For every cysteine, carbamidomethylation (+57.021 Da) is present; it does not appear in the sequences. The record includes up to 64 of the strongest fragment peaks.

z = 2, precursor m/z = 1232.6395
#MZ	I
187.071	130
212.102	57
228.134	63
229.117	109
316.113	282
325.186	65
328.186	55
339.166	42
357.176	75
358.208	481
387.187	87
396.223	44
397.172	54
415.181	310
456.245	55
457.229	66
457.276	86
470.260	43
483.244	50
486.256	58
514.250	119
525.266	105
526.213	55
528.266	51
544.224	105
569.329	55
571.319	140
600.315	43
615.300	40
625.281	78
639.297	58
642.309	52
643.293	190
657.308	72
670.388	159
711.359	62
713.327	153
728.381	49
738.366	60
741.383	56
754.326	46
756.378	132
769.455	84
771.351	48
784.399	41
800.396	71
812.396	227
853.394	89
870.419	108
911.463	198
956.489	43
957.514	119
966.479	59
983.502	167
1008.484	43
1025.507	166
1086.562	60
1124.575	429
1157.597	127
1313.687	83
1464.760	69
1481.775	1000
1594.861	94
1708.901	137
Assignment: GEEVVEINIPAGVAEGMVVNVPNK [99%]
Calculated mass: 2463.2679 Da | Cleavages seen: 17 of 23 | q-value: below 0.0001 | Protein match: Chaperone protein DnaJ (dnaJ, A0A3R7XKN5) | Location: 221-244 | Neutral mass: 2463.264 Da | Order not shown by the fragments: G1-E2, P10-A11, G12-V13, G16-M17, P22-K24
Peaks accounted for:
- 187.071: b2+
- 212.102: int PN
- 228.134: int IN
- 229.117: int EV
- 316.113: b3+
- 325.186: int NIP
- 328.186: int EVV
- 339.166: int EIN-H2O
- 357.176: int EIN
- 358.208: y3+
- 387.187: a4+
- 396.223: int NIPA
- 397.172: b4-H2O+
- 415.181: b4+
- 456.245: int VEIN
- 457.229: int EEVV
- 457.276: y4+
- 470.260: int EINI
- 486.256: a5+
- 514.250: b5+
- 525.266: int PAGVAE
- 571.319: y5+
- 615.300: a6+
- 625.281: b6-H2O+
- 643.293: b6+
- 670.388: y6+
- 728.381: a7+
- 738.366: b7-H2O+
- 756.378: b7+
- 769.455: y7+
- 853.394: b8-NH3+
- 870.419: b8+
- 957.514: y9+
- 966.479: b9-NH3+
- 983.502: b9+
- 1086.562: y10+
- 1157.597: y11+
- 1313.687: y13+
- 1464.760: y15-NH3+
- 1481.775: y15+
- 1594.861: y16+
- 1708.901: y17+

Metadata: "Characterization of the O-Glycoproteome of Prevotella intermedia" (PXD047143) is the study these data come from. Sample from Prevotella intermedia ATCC 25611 = DSM 20706. Recorded for this sample: strain: ATCC 25611. Enzymatic digestion was performed using trypsin. The spectra were recorded on Orbitrap Fusion Lumos.